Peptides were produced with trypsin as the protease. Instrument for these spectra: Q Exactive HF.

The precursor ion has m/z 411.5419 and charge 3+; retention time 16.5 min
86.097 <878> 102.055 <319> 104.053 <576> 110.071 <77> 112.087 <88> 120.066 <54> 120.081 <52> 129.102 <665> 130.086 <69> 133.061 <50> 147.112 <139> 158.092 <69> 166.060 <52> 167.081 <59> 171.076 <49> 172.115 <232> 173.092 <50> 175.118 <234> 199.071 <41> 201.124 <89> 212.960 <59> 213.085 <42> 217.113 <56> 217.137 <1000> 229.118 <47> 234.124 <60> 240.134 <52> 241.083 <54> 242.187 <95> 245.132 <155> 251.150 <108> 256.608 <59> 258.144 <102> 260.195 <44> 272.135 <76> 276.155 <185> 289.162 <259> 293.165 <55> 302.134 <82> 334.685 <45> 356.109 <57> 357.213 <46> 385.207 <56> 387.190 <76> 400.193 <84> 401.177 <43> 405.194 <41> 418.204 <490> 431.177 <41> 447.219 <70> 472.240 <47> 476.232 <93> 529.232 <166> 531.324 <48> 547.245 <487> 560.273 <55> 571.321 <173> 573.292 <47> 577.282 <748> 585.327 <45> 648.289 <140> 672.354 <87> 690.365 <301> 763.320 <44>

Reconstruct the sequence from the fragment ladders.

Precursor m/z = 411.5419, charge = 3+, neutral mass = 1231.604 Da.

y series from the C-terminal end, starting value H2O + H+ (19.018):
y1 175.118: +156.100 = R
y2 289.162: +114.044 = N
y3 418.204: +129.042 = E
y4 547.245: +129.041 = E
y5 648.289: +101.044 = T
y6 763.320: +115.031 = a gap consistent with D
From the final y ion to the full peptide (MH+): 469.29 = a stretch that the mass alone does not identify

b series | from N-terminus | start H+ (1.007):
b2 242.187: +241.180 = a gap consistent with K + L/I
b 585.327: +343.140 = a stretch that the mass alone does not identify

Given the precursor mass, the b ion at 242.187 and the y ion at 763.320 break bonds that are 228.11 apart: a gap consistent with D + L/I, or E + V, or M + P

Sequence with mass gaps: <241.180><228.11><115.031>TEENR.

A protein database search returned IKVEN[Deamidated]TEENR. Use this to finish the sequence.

- IK: calculated 241.179, observed 241.180
- VE: calculated 228.111, observed 228.11
- N[Deamidated]: calculated 115.027, observed 115.031
Total: 1231.604 Da calculated, 1231.604 Da from the precursor.

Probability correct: 98%
Ions assigned:
86.097: immonium L/I
102.055: immonium E
112.087: immonium R-NH3
158.092: y1-NH3
175.118: y1
242.187: b2
272.135: y2-NH3
289.162: y2
293.165: b5^2+
334.685: b6-H2O^2+
357.213: int KVE
400.193: y3-H2O
401.177: y3-NH3
418.204: y3
472.240: int KVEN[Deamidated]
529.232: y4-H2O
547.245: y4
560.273: y9^2+
585.327: b5
648.289: y5
763.320: y6